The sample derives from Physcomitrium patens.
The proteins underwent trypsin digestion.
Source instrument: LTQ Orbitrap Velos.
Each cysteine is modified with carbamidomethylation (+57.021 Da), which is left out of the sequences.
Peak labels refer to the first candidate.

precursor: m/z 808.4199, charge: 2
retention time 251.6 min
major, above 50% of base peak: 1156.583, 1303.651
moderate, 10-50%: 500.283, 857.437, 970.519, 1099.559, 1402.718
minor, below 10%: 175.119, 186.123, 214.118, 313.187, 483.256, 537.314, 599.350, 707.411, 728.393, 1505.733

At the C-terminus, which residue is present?
R, arginine.

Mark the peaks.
{"175.119": "y1", "500.283": "y4", "599.350": "y5", "728.393": "y6", "857.437": "y7", "970.519": "y8", "1099.559": "y9", "1156.583": "y10", "1303.651": "y11", "1402.718": "y12", "214.118": "b2", "313.187": "b3", "483.256": "y4-NH3", "186.123": "a2"}

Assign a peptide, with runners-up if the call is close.
1. NVVFGELEEVPLDR (prob. 0.99)

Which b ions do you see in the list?
b2 and b3.